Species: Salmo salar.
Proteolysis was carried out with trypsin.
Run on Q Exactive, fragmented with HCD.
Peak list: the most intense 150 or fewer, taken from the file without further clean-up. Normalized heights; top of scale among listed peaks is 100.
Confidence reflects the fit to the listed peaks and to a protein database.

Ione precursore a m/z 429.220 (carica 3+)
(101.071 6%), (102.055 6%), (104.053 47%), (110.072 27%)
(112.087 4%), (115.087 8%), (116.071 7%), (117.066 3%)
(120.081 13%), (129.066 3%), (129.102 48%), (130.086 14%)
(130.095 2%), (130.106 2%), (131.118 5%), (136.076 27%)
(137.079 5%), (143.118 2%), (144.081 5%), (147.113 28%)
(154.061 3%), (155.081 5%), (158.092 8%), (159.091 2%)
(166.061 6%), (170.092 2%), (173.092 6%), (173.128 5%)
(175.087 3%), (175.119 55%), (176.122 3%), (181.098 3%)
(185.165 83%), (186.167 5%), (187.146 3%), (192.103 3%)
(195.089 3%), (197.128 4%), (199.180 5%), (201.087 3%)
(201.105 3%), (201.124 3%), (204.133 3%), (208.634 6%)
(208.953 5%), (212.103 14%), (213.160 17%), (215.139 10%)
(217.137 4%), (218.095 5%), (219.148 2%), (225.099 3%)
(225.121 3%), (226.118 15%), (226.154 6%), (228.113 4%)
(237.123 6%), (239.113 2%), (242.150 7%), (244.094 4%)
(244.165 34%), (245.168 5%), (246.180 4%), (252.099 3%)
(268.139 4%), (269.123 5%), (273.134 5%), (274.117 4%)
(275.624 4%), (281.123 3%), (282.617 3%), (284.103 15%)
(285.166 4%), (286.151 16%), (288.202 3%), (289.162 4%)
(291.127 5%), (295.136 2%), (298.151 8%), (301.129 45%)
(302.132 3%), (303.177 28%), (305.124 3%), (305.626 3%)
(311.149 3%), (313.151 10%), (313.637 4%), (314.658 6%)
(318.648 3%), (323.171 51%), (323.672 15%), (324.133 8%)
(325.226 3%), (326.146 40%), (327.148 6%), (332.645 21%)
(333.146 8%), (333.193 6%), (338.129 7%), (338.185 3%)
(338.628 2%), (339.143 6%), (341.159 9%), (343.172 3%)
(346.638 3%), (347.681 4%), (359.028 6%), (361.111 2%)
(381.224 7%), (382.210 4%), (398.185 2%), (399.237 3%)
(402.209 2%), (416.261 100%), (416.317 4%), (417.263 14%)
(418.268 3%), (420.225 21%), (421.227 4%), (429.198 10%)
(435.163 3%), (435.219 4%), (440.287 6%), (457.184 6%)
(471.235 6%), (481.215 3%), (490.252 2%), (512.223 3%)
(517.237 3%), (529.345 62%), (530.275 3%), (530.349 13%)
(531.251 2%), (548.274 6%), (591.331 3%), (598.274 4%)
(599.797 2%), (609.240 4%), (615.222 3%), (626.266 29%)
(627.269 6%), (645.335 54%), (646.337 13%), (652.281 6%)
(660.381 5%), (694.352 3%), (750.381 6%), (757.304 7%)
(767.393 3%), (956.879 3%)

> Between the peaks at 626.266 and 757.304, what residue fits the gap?
The separation is 131.038, consistent with methionine (M) at residue mass 131.040.

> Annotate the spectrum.
175.119 -> y(1) +R, 303.177 -> y(2) +Q, 416.261 -> y(3) +L, 208.634 -> y(3)++, 529.345 -> y(4) +L, 660.381 -> y(5) +M, 301.129 -> b(2) +YH, 398.185 -> b(3) +P, 512.223 -> b(4) +N, 626.266 -> b(5) +N, 313.637 -> b(5)++, 757.304 -> b(6) +M, 158.092 -> y(1)-NH3, 285.166 -> y(2)-H2O, 286.151 -> y(2)-NH3, 399.237 -> y(3)-NH3, 609.240 -> b(5)-NH3, 305.124 -> b(5)-NH3++, 273.134 -> a(2), 598.274 -> a(5), 326.146 -> internal PNN, 457.184 -> internal PNNM, 101.071 -> imm. Q, 104.053 -> imm. M, 110.072 -> imm. H, 112.087 -> imm. R-NH3, 136.076 -> imm. Y, 137.079 -> imm. Y isotope, 176.122 -> y(1) isotope, 302.132 -> b(2) isotope, 327.148 -> internal PNN isotope, 417.263 -> y(3) isotope, 418.268 -> y(3) 2nd isotope, 530.349 -> y(4) isotope, 627.269 -> b(5) isotope

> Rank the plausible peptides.
YHPNNMLLQR
Confidence: 0.99

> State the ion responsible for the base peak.
The identity of the m/z 416.261 peak is y(3): the last 3 residues (LQR), charge 1+.

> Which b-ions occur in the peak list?
b2, b3, b4, b5 and b6.

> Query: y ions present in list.
y1, y2, y3, y4 and y5.